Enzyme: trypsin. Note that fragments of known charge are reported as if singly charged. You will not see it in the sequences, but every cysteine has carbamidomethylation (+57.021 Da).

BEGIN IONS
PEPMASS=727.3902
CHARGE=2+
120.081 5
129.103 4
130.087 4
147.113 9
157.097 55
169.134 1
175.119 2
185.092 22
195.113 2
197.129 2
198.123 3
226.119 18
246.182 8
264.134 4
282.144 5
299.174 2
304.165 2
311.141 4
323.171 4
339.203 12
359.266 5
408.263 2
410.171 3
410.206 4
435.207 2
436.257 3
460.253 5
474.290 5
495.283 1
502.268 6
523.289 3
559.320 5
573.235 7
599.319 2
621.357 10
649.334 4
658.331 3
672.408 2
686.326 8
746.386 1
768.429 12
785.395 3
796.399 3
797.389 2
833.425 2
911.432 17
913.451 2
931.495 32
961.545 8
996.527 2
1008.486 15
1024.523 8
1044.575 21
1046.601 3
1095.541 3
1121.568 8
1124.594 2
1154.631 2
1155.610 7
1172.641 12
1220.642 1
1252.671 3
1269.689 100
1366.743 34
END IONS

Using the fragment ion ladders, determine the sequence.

Precursor record: m/z 727.3902 | charge 2+ | neutral mass 1452.766 Da.

y-ion ladder, read starting at the C-terminus, from H2O plus a proton (19.018):
y1 147.113: +128.095 = K
y2 246.182: +99.069 = V
y3 359.266: +113.084 = L/I
y4 474.290: +115.024 = D
y5 621.357: +147.067 = F
y6 768.429: +147.072 = F
y7 931.495: +163.066 = Y
y8 1044.575: +113.080 = L/I
y9 1172.641: +128.066 = Q
y10 1269.689: +97.048 = P
y11 1366.743: +97.054 = P
Going from the last y ion to the whole peptide (MH+): 87.03 = S

b ions read from the N-terminal end; the starting point is a proton (1.007):
b2 185.092: +184.085 = tentatively P + S, order unknown
b3 282.144: +97.052 = P
b4 410.206: +128.062 = Q
b5 523.289: +113.083 = L/I
b7 833.425: +310.136 = tentatively F + Y, order unknown

So the match is SPPQIYFFDIVK, and its mass works out to 1452.765 Da. These steps cannot tell L from I.

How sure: almost certain
Marked peaks: Imm-F at 120.081; y1-H2O at 129.103; y1-NH3 at 130.087; y1 at 147.113; a2 at 157.097; b2 at 185.092; int. PP at 195.113; int. PQ-CO at 198.123; int. PQ at 226.119; y2 at 246.182; b3-H2O at 264.134; b3 at 282.144; int. YF at 311.141; int. PPQ at 323.171; int. PQI at 339.203; y3 at 359.266; int. FFD at 410.171; b4 at 410.206; int. PPQI at 436.257; y4 at 474.290; int. PQIY at 502.268; b5 at 523.289; int. YFFD at 573.235; int. PPQIY at 599.319; y5 at 621.357; int. PQIYF at 649.334; int. PPQIYF at 746.386; y6 at 768.429; int. PQIYFF at 796.399; b7 at 833.425; y7 at 931.495; y8 at 1044.575; y9-H2O at 1154.631; y9-NH3 at 1155.610; y9 at 1172.641; y10-NH3 at 1252.671; y10 at 1269.689; y11 at 1366.743